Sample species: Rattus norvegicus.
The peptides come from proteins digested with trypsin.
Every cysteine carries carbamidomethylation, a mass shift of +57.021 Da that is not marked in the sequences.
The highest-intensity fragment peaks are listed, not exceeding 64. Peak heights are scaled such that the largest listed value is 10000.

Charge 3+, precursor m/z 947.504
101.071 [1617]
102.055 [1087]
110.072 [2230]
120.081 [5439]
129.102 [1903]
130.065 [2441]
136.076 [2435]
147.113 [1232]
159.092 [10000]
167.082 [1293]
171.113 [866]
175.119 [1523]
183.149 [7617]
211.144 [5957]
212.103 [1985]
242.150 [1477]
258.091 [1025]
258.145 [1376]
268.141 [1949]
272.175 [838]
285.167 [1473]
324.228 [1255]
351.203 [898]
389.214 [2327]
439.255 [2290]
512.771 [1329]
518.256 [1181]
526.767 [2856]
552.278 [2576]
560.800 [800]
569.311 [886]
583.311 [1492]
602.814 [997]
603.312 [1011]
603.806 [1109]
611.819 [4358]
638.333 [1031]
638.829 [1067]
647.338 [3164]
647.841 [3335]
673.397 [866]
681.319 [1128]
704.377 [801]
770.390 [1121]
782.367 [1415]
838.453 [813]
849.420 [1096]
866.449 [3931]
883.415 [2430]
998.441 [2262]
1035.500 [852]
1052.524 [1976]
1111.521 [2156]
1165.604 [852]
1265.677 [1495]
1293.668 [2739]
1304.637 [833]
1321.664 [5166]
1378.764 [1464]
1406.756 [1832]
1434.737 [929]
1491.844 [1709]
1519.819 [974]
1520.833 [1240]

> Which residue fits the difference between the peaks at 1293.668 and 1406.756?
Here the gap is 113.088, a match for leucine or isoleucine (L/I) with its residue mass of 113.084.

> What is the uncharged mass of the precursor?
With 1.00728 as the proton mass, (m/z − 1.00728) × 3 = 2839.490 Da.

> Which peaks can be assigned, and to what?
147.113 y1+ +K
389.214 y3+ +NQ
552.278 y4+ +Y
681.319 y5+ +E
782.367 y6+ +T
883.415 y7+ +T
998.441 y8+ +D
1111.521 y9+ +I
1321.664 y11+ +PI
1434.737 y12+ +I
838.453 y15++ +GAI
285.167 b2+ +QR
866.449 b8+
1052.524 b9+ +W
526.767 b9++
1165.604 b10+ +I
583.311 b10++
611.819 b11++ +G
1293.668 b12+ +A
647.338 b12++
1406.756 b13+ +I
129.102 y1-H2O+
258.145 y2-NH3+
603.806 y10-H2O++
1304.637 y11-NH3+
268.141 b2-NH3+
849.420 b8-NH3+
1035.500 b9-NH3+
518.256 b9-NH3++
602.814 b11-H2O++
603.312 b11-NH3++
638.333 b12-H2O++
638.829 b12-NH3++
101.071 a1+
1265.677 a12+
1378.764 a13+
171.113 int(GL)
183.149 int(IP-CO)
211.144 int(IP)
242.150 int(IGA)
324.228 int(IIP)
439.255 int(PIID)
102.055 immonium E
136.076 immonium Y
159.092 immonium W
647.841 b12++ 13C

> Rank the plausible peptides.
QRPGQGLEWIGAIIPIIDTTEYNQK
Estimated confidence: firm

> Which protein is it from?
Ig-like domain-containing protein (ENSRNOG00000064490, A0A8I6AP43), residues 39 to 63.